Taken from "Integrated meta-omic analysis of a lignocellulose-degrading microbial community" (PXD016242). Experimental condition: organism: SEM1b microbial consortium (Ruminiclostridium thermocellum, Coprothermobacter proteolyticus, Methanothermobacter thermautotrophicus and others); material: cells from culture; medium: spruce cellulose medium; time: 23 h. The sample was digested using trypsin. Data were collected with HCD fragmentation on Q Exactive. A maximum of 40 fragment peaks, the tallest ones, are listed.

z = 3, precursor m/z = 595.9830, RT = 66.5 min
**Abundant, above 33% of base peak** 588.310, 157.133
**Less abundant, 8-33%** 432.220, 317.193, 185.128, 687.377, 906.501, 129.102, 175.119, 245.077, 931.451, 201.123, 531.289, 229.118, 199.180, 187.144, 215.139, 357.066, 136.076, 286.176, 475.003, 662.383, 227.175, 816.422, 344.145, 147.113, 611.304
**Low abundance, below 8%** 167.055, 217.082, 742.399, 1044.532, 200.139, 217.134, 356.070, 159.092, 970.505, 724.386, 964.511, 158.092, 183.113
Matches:
1) AITLDDLLDEVGVDAAR - 99%
Mods: none
Calculated monoisotopic mass: 1784.9156 Da
Precursor mass error: +6.5 ppm
Intensity explained: 77%
Backbone bonds with an ion: 11 of 16
Protein: Arginine--tRNA ligase (argS, L7VV70)
Taxon: Thermoclostridium stercorarium
Measured neutral mass: 1784.927 Da
What each peak is: {"588.31": "y6", "157.13": "a2", "432.22": "y4", "317.19": "y3", "185.13": "b2", "687.38": "y7", "175.12": "y1", "245.08": "int. DE", "931.45": "y9", "201.12": "int. LD-CO", "531.29": "y5", "229.12": "int. LD", "199.18": "int. LL-CO", "187.14": "int. IT-CO", "215.14": "int. IT", "286.18": "b3", "227.18": "int. LL", "816.42": "y8", "344.15": "int. LDD", "611.30": "b6-H2O", "217.08": "int. DE-CO", "742.40": "b7", "1044.53": "y10", "970.51": "b9", "724.39": "b7-H2O", "158.09": "y1-NH3"}